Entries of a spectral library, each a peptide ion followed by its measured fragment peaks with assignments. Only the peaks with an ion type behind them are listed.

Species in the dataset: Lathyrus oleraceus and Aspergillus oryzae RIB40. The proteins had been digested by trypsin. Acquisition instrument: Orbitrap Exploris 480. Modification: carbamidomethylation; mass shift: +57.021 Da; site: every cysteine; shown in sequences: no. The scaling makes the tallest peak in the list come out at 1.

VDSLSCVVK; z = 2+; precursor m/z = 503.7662
129.103[0.19] "y1-H2O"
130.087[0.15] "y1-NH3"
147.113[0.33] "y1"
187.108[0.65] "a2"
215.103[0.52] "b2"
246.182[0.17] "y2"
284.125[0.12] "b3-H2O"
302.139[0.15] "b3"
345.248[0.12] "y3"
347.140[0.14] "internal SCV"
592.311[0.60] "y5"
705.398[0.13] "y6"
792.426[1.00] "y7"
889.443[0.19] "y8-H2O"
907.457[0.73] "y8"
Match confidence: confident, 99%

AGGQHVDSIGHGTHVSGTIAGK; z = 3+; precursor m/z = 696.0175
129.102[0.61] "y1-H2O"
130.087[0.30] "y1-NH3"
147.113[0.46] "y1"
186.088[0.15] "b3"
186.124[0.26] "y2-H2O"
204.134[1.00] "y2"
275.171[0.73] "y3"
314.146[0.13] "b4"
423.209[0.26] "a5"
435.246[0.20] "y9(2+)"
451.203[0.41] "b5"
514.281[0.18] "y11(2+)"
522.280[0.15] "a6"
530.251[0.14] "b11(2+)"
550.274[0.33] "b6"
558.763[0.18] "b12(2+)"
582.811[0.15] "y12(2+)"
609.287[0.19] "b13(2+)"
611.319[0.14] "y13(2+)"
633.358[0.51] "y7"
665.303[0.23] "b7"
677.817[0.35] "b14(2+)"
690.019[0.38] "p-H2O(3+)"
690.350[0.87] "p-NH3(3+)"
711.381[0.20] "y15(2+)"
727.353[0.21] "b15(2+)"
732.428[0.34] "y8"
768.892[0.31] "y16(2+)"
769.394[0.50] "y16(2+) iso1"
818.426[0.28] "y17(2+)"
818.927[0.53] "y17(2+) iso1"
840.896[0.48] "b18-H2O(2+)"
841.396[0.58] "b18-NH3(2+)"
849.901[0.26] "b18(2+)"
850.404[0.38] "b18(2+) iso1"
865.418[0.13] "b9"
869.481[0.27] "y9"
886.955[0.24] "y18(2+)"
887.456[0.41] "y18(2+) iso1"
906.439[0.15] "b19(2+)"
906.941[0.23] "b19(2+) iso1"
922.436[0.27] "b10"
941.961[0.15] "b20(2+)"
942.465[0.27] "y19-NH3(2+)"
970.981[0.13] "y20-NH3(2+)"
1027.555[0.26] "y11"
Match confidence: confident, 99%

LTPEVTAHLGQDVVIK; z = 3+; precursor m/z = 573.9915
129.102[0.21] "y1-H2O"
130.087[0.21] "y1-NH3"
147.113[0.49] "y1"
187.144[0.79] "a2"
215.139[0.50] "b2"
260.197[0.30] "y2"
312.155[0.27] "internal EVT-H2O"
326.171[0.15] "internal PEV"
330.167[0.62] "internal EVT"
458.333[0.12] "y4"
498.257[0.09] "internal PEVTA"
502.615[0.87] "y14(3+)"
502.949[1.00] "y14(3+) iso1"
504.795[0.10] "y9(2+)"
590.836[0.13] "y11(2+)"
635.316[0.16] "internal PEVTAH"
640.373[0.35] "y12(2+)"
695.892[0.10] "y13-H2O(2+)"
704.896[0.27] "y13(2+)"
753.425[0.45] "y14(2+)"
753.923[0.71] "y14(2+) iso1"
758.439[0.43] "y7"
871.524[0.28] "y8"
1008.591[0.15] "y9"
1079.620[0.09] "y10"
1180.667[0.11] "y11"
Match confidence: confident, 99%